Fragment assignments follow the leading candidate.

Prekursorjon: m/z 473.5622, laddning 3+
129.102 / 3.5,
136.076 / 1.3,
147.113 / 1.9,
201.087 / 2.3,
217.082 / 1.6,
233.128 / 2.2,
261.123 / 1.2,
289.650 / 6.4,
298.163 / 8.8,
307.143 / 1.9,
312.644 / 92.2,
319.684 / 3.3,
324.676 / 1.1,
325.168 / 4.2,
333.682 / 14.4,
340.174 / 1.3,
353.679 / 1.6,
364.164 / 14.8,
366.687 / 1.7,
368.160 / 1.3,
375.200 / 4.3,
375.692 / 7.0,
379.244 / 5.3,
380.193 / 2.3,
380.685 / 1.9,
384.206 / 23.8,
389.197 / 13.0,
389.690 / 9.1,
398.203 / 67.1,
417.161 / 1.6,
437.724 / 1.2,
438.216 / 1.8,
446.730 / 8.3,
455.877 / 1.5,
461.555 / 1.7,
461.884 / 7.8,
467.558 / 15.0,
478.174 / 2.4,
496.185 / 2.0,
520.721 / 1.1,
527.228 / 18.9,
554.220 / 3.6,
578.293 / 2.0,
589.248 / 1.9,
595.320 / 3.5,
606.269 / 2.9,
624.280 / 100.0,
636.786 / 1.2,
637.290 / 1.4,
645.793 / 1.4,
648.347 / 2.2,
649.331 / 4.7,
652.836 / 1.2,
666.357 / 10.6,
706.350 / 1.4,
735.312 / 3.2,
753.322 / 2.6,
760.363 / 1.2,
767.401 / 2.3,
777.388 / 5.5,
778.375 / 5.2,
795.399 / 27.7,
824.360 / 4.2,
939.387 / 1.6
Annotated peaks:
- y1, 147.11
- y2, 307.14
- y3, 364.16
- y4, 527.23
- y5, 624.28
- y5^2, 312.64
- y6, 753.32
- y7, 824.36
- y8, 939.39
- y9^2, 520.72
- y10^2, 589.25
- y11^2, 645.79
- b3, 379.24
- b5, 595.32
- b5^2, 298.16
- b6, 666.36
- b6^2, 333.68
- b7, 795.40
- b7^2, 398.20
- b8^2, 446.73
- b11^2, 636.79
- y1-H2O, 129.10
- y6-H2O, 735.31
- y6-H2O^2, 368.16
- b5-NH3, 578.29
- b5-NH3^2, 289.65
- b6-H2O, 648.35
- b6-NH3, 649.33
- b6-H2O^2, 324.68
- b6-NH3^2, 325.17
- b7-H2O, 777.39
- b7-NH3, 778.38
- b7-H2O^2, 389.20
- b7-NH3^2, 389.69
- b8-H2O^2, 437.72
- b8-NH3^2, 438.22
- a7, 767.40
- precursor-H2O^3, 467.56
- int AE, 201.09
- int TD, 217.08
- int PY-CO, 233.13
- int PY, 261.12
- int TDAE, 417.16
- int PYGC(+57.02), 478.17
- immonium Y, 136.08
- b11^2 13C, 637.29
Suggested sequence: KIHTDAEPYGC(+57.02)K (99%)
Theoretical neutral mass: 1417.6660 Da; Precursor error: -0.9 ppm; Backbone bonds with an ion: 11 of 11; Residues the ladder does not order: none

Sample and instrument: Experimental condition: run type: standard. Fragmented using HCD. Origin: chemical peptide synthesis.